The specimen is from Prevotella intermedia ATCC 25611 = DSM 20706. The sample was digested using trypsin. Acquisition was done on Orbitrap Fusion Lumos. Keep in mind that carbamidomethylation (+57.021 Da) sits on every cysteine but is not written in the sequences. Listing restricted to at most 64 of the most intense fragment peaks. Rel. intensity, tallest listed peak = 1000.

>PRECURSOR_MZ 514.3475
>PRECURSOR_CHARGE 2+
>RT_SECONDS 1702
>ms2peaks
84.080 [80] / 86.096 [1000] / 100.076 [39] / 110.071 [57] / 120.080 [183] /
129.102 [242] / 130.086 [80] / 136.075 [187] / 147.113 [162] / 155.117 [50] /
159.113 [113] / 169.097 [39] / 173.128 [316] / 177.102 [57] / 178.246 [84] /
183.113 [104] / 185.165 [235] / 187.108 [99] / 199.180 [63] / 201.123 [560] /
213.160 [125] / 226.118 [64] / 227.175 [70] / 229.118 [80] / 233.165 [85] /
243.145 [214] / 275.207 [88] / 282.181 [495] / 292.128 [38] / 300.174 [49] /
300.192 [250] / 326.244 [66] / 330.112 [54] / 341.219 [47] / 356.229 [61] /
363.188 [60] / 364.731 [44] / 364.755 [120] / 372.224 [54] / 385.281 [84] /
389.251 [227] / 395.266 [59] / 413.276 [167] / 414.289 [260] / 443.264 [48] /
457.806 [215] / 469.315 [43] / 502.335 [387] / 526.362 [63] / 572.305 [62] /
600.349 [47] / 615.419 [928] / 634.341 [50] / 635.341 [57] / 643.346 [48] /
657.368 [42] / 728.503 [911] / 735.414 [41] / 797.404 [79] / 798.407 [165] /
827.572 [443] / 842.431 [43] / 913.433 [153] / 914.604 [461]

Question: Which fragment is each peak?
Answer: {"147.113": "y1 +K", "275.207": "y2 +K", "389.251": "y3 +N", "502.335": "y4 +I", "615.419": "y5 +L", "728.503": "y6 +I", "364.755": "y6 2+", "827.572": "y7 +V", "414.289": "y7 2+", "914.604": "y8 +S", "457.806": "y8 2+", "201.123": "b2 +LS", "300.192": "b3 +V", "413.276": "b4 +I", "526.362": "b5 +L", "129.102": "y1-H2O", "130.086": "y1-NH3", "372.224": "y3-NH3", "183.113": "b2-H2O", "282.181": "b3-H2O", "395.266": "b4-H2O", "173.128": "a2", "385.281": "a4", "159.113": "int(SV-CO)", "169.097": "int(SV-H2O)", "185.165": "int(VI-CO)", "187.108": "int(SV)", "199.180": "int(IL-CO)", "213.160": "int(VI)", "227.175": "int(IL)", "243.145": "int(NK)", "326.244": "int(VIL)", "341.219": "int(LIN)", "356.229": "int(INK)", "469.315": "int(LINK)", "84.080": "imm(K-NH3)", "86.096": "imm(L/I)"}

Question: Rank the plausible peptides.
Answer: LSVILINKK
Assignment confidence: 0.99

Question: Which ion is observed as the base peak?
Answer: The peak at m/z 86.096 is assigned to imm(L/I), which represents the immonium ion of leucine or isoleucine.

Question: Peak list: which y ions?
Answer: y1, y2, y3, y4, y5, y6, y7 and y8.

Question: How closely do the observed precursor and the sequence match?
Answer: The theoretical m/z is 514.3473, which gives an error of +0.3 ppm.

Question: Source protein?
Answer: T9SS C-terminal target domain-containing protein (CUB97_06190, A0A2M8M9F7), residues 133 to 141; it is shared, with other genes numbering 13.